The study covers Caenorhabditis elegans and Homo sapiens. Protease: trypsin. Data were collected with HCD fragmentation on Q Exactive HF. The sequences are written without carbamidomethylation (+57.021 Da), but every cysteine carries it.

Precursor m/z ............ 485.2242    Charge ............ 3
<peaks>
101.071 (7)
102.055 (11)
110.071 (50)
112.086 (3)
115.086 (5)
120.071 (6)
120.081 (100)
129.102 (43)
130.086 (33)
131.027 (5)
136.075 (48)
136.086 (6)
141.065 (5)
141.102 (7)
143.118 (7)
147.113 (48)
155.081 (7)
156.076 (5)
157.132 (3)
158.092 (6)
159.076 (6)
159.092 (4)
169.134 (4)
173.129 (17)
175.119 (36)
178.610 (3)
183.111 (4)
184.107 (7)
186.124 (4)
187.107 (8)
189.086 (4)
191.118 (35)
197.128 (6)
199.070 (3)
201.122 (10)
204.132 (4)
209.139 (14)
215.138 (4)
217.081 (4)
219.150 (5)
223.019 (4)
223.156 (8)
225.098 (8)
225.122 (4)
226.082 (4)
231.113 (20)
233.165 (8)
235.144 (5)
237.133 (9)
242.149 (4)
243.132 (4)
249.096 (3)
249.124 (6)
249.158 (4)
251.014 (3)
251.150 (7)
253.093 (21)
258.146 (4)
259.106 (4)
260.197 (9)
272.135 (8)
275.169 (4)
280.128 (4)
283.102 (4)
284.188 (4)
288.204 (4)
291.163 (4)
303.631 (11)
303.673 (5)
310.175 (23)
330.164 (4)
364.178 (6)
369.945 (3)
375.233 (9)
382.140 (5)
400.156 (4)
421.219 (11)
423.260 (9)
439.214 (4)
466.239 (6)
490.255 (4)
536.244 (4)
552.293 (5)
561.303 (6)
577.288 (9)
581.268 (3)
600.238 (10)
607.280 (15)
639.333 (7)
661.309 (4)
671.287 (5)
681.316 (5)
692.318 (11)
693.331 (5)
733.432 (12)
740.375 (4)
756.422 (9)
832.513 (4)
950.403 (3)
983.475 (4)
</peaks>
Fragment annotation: 102.06: immonium E; 110.07: immonium H; 120.08: immonium F; 129.10: y1-H2O; 130.09: y1-NH3; 136.08: immonium Y; 147.11: y1; 191.12: a2; 310.18: y2; 330.16: int SEL; 423.26: y3; 552.29: y4; 600.24: b5; 639.33: y5; 740.38: y6; 983.48: y8
Interpretation: AFDHENTSELYK 99%
PTMs: none
Chemical formula: C64H92N16O23
Theoretical neutral mass: 1452.6521 Da
Precursor mass error: -0.9 ppm
Share of listed intensity explained: 44%
Bond coverage: 8 of 11
Protein: Abnormal spindle-like microcephaly-associated protein (ASPM, Q8IZT6)
Position in protein: 1196-1207
Protein's organism: Homo sapiens
Observed mass: 1452.651 Da